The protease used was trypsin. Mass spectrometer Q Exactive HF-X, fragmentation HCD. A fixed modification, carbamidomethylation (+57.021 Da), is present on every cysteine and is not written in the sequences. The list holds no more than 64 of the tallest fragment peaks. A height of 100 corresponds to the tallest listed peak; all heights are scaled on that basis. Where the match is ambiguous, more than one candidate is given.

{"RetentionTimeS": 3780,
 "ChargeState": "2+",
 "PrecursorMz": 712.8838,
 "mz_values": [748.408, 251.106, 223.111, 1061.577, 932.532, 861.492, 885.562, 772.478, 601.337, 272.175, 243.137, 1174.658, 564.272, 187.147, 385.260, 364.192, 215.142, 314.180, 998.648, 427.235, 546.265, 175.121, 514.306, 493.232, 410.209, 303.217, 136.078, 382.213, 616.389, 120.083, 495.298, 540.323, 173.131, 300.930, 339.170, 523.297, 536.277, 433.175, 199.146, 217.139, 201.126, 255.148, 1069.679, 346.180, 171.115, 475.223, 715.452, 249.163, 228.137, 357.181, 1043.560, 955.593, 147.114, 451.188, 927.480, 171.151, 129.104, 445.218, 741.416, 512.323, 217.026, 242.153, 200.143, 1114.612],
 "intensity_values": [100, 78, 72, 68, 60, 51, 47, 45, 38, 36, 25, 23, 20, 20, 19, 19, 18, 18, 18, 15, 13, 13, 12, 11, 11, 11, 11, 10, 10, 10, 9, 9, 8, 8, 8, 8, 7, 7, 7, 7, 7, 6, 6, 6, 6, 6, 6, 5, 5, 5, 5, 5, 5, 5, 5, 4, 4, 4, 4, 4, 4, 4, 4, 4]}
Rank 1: SYIEAIFSELPR (99%)
Modifications: none | Matched intensity: 66% | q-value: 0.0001 | Protein: Permease prefix domain 1-containing protein (RAK27_10015, A0AAW9K6X4) | Location: 6-17 | Taxon: Carnobacterium maltaromaticum | Measured neutral mass: 1423.753 Da | Residues whose order the peaks leave open: S1-Y2
What each peak is: 175.121 [y1] | 272.175 [y2] | 385.260 [y3] | 514.306 [y4] | 601.337 [y5] | 748.408 [y6] | 861.492 [y7] | 932.532 [y8] | 1061.577 [y9] | 1174.658 [y10] | 251.106 [b2] | 364.192 [b3] | 493.232 [b4] | 564.272 [b5] | 255.148 [y2-NH3] | 1043.560 [y9-H2O] | 346.180 [b3-H2O] | 475.223 [b4-H2O] | 546.265 [b5-H2O] | 223.111 [a2] | 536.277 [a5] | 215.142 [internal-IE-CO] | 243.137 [internal-IE] | 120.083 [Imm-F] | 136.078 [Imm-Y]
Likely also present: LGANAILGVSIAVAR/2 at m/z 712.94, with 171.115 [b2] | 242.153 [b3] | 427.235 [b5] | 540.323 [b6] | 616.389 [y6] | 715.452 [y7] | 772.478 [y8] | 885.562 [y9] | 998.648 [y10] | 1069.679 [y11]